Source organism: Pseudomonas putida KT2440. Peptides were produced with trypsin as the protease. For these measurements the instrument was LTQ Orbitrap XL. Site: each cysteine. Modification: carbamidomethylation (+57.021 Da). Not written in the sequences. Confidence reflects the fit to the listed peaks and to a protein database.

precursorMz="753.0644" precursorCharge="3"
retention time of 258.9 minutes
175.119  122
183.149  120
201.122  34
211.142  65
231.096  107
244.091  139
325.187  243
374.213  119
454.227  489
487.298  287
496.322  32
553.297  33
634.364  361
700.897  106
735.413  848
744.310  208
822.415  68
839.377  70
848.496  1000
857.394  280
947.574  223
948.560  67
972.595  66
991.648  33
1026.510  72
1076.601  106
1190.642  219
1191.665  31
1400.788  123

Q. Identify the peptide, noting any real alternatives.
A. TEQDAQALPLNEVLTFLQAR
Probability: 0.99

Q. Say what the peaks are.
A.
175.119	y1
374.213	y3
487.298	y4
634.364	y5
735.413	y6
848.496	y7
947.574	y8
1076.601	y9
1190.642	y10
1400.788	y12
700.897	y12^2
231.096	b2
744.310	b7
857.394	b8
839.377	b8-H2O
183.149	int. LP-CO
211.142	int. LP
244.091	int. QD
325.187	int. PLN
454.227	int. PLNE
553.297	int. PLNEV